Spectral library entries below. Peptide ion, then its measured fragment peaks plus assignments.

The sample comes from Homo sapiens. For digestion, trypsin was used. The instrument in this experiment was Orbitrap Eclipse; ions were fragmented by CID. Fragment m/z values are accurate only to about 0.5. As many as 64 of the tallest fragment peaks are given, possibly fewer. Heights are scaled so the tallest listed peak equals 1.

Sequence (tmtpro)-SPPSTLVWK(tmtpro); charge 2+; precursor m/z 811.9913
> m/z 392.22 intensidad 0.34 [b1]
> m/z 451.31 intensidad 0.24 [y1]
> m/z 452.28 intensidad 0.05 [y1+i]
> m/z 595.41 intensidad 0.05
> m/z 616.47 intensidad 1.00 [y8(2+)]
> m/z 637.39 intensidad 0.47 [y2]
> m/z 638.44 intensidad 0.07 [y2+i]
> m/z 659.91 intensidad 0.07
> m/z 697.49 intensidad 0.05
> m/z 704.51 intensidad 0.19
> m/z 705.52 intensidad 0.07
> m/z 712.43 intensidad 0.05
> m/z 729.20 intensidad 0.07
> m/z 736.48 intensidad 0.20 [y3]
> m/z 737.43 intensidad 0.06 [y3+i]
> m/z 746.58 intensidad 0.10
> m/z 755.58 intensidad 0.05
> m/z 762.58 intensidad 0.06
> m/z 768.32 intensidad 0.07
> m/z 774.64 intensidad 0.11
> m/z 776.69 intensidad 0.05
> m/z 779.31 intensidad 0.11
> m/z 780.07 intensidad 0.51
> m/z 781.25 intensidad 0.06
> m/z 783.38 intensidad 0.09
> m/z 784.45 intensidad 0.07
> m/z 787.67 intensidad 0.06
> m/z 790.16 intensidad 0.10
> m/z 791.04 intensidad 0.05
> m/z 793.73 intensidad 0.06
> m/z 794.44 intensidad 0.10
> m/z 795.70 intensidad 0.05
> m/z 803.01 intensidad 0.14 [precursor-H2O(2+)]
> m/z 849.62 intensidad 0.07 [y4]
> m/z 887.57 intensidad 0.11 [b6]
> m/z 892.66 intensidad 0.06
> m/z 919.50 intensidad 0.10
> m/z 923.34 intensidad 0.08
> m/z 932.82 intensidad 0.05
> m/z 950.60 intensidad 0.06 [y5]
> m/z 986.59 intensidad 0.31 [b7]
> m/z 987.58 intensidad 0.07 [b7+i]
> m/z 991.91 intensidad 0.06
> m/z 1030.91 intensidad 0.05
> m/z 1134.65 intensidad 0.06 [y7]
> m/z 1137.33 intensidad 0.05
> m/z 1138.39 intensidad 0.07
> m/z 1139.40 intensidad 0.09
> m/z 1140.29 intensidad 0.07
> m/z 1172.65 intensidad 0.19 [b8]
> m/z 1173.70 intensidad 0.06 [b8+i]
> m/z 1231.72 intensidad 0.92 [y8]
> m/z 1232.73 intensidad 0.24 [y8+i]
> m/z 1318.78 intensidad 0.07
> m/z 1393.81 intensidad 0.10
> m/z 1461.86 intensidad 0.15
> m/z 1462.88 intensidad 0.21
> m/z 1463.84 intensidad 0.16
> m/z 1464.84 intensidad 0.14
> m/z 1465.82 intensidad 0.26
> m/z 1466.81 intensidad 0.22
> m/z 1467.82 intensidad 0.31
> m/z 1468.84 intensidad 0.29
> m/z 1469.81 intensidad 0.07
How sure: 0.99

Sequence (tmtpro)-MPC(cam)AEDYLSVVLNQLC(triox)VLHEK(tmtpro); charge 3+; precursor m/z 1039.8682
> m/z 415.87 intensidad 0.13 [y4(2+)]
> m/z 436.24 intensidad 0.18 [b1]
> m/z 451.36 intensidad 0.19 [y1]
> m/z 465.45 intensidad 0.19 [y5(2+)]
> m/z 580.38 intensidad 0.22 [y2]
> m/z 586.46 intensidad 0.17 [b7(2+)]
> m/z 643.01 intensidad 0.16
> m/z 677.47 intensidad 0.21
> m/z 717.47 intensidad 0.23 [y3]
> m/z 718.63 intensidad 1.00 [y9(2+)]
> m/z 719.44 intensidad 0.30
> m/z 726.99 intensidad 0.41 [b10-H2O(2+)]
> m/z 728.00 intensidad 0.14
> m/z 766.63 intensidad 0.14
> m/z 775.19 intensidad 0.64 [y10(2+)]
> m/z 776.08 intensidad 0.17
> m/z 785.67 intensidad 0.39 [b11(2+) or y17(3+)]
> m/z 786.52 intensidad 0.09
> m/z 824.78 intensidad 0.36 [y11(2+)]
> m/z 825.57 intensidad 0.12
> m/z 830.53 intensidad 0.59 [y4]
> m/z 831.59 intensidad 0.33 [y4+i]
> m/z 832.51 intensidad 0.09
> m/z 842.26 intensidad 0.15 [b12(2+)]
> m/z 874.18 intensidad 0.10 [y12(2+)]
> m/z 893.36 intensidad 0.10 [b5]
> m/z 909.19 intensidad 0.10
> m/z 917.74 intensidad 0.16 [y13(2+)]
> m/z 929.59 intensidad 0.12 [y5]
> m/z 941.56 intensidad 0.09
> m/z 954.75 intensidad 0.10
> m/z 963.29 intensidad 0.39 [b14(2+)]
> m/z 964.05 intensidad 0.20
> m/z 1008.40 intensidad 0.15 [b6]
> m/z 1010.63 intensidad 0.18 [b15-H2O(2+)]
> m/z 1011.72 intensidad 0.17
> m/z 1012.95 intensidad 0.12
> m/z 1013.62 intensidad 0.13
> m/z 1019.82 intensidad 0.39 [b15(2+)]
> m/z 1020.49 intensidad 0.25
> m/z 1022.56 intensidad 0.17
> m/z 1080.61 intensidad 0.68 [y6]
> m/z 1081.65 intensidad 0.53 [y6+i]
> m/z 1082.67 intensidad 0.13
> m/z 1171.49 intensidad 0.11 [b7]
> m/z 1193.65 intensidad 0.24 [y7]
> m/z 1194.73 intensidad 0.14 [y7+i]
> m/z 1270.36 intensidad 0.12
> m/z 1284.55 intensidad 0.19 [b8]
> m/z 1285.70 intensidad 0.19 [b8+i]
> m/z 1342.30 intensidad 0.22
> m/z 1435.74 intensidad 0.20 [y9]
> m/z 1436.78 intensidad 0.16 [y9+i]
> m/z 1452.77 intensidad 0.11
> m/z 1453.73 intensidad 0.12
> m/z 1470.75 intensidad 0.24 [b10]
> m/z 1471.69 intensidad 0.26 [b10+i]
> m/z 1472.68 intensidad 0.11
> m/z 1569.83 intensidad 0.23 [b11]
> m/z 1570.78 intensidad 0.34
> m/z 1571.80 intensidad 0.17
> m/z 1682.87 intensidad 0.24 [b12]
> m/z 1683.85 intensidad 0.37
> m/z 1684.86 intensidad 0.13
How sure: 0.90